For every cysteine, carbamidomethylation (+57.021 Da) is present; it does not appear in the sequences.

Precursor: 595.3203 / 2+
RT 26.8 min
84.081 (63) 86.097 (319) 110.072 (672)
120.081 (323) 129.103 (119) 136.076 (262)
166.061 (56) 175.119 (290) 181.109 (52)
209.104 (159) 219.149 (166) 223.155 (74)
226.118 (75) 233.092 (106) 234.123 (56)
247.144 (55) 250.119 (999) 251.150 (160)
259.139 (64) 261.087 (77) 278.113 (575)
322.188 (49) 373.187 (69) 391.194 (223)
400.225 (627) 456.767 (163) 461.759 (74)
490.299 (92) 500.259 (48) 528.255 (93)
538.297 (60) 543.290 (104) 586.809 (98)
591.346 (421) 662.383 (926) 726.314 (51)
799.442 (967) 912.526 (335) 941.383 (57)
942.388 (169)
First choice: NYLHATTLTR
How sure: 99%
Alternative assignments: nothing close
Modifications: none
Precursor error: +0.8 ppm
Explained intensity: 84%
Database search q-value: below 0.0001
Protein's organism: Myxococcus xanthus
Observed mass: 1188.626 Da
Residues whose order the peaks leave open: T7-T9
Ions assigned: 86.097 [Imm-L/I]; 110.072 [Imm-H]; 136.076 [Imm-Y]; 175.119 [y1]; 181.109 [int(HA-CO)]; 209.104 [int(HA)]; 223.155 [int(LH-CO)]; 250.119 [a2]; 251.150 [int(LH)]; 259.139 [y2-NH3]; 261.087 [b2-NH3]; 278.113 [b2]; 322.188 [int(LHA)]; 373.187 [b3-H2O]; 391.194 [b3]; 400.225 [y7++]; 456.767 [y8++]; 490.299 [y4]; 500.259 [a4]; 528.255 [b4]; 538.297 [y9++]; 586.809 [parent-NH3++]; 591.346 [y5]; 662.383 [y6]; 799.442 [y7]; 912.526 [y8]

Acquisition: organism=Myxococcus xanthus DK 1622. The study asks how PilY1 and four minor pilins contribute to type IVa pilus extension in Myxococcus xanthus. Label-free proteomics was used on whole-cell extracts of cells grown on CTT agar and on pull-downs of tagged PilY1.3 or PilW3 against tagged GFP controls, to find interaction partners within the pilus machine. The sample: strain: DK1622 derivative. Cleaved with trypsin. Tandem mass spectra were obtained on Q Exactive.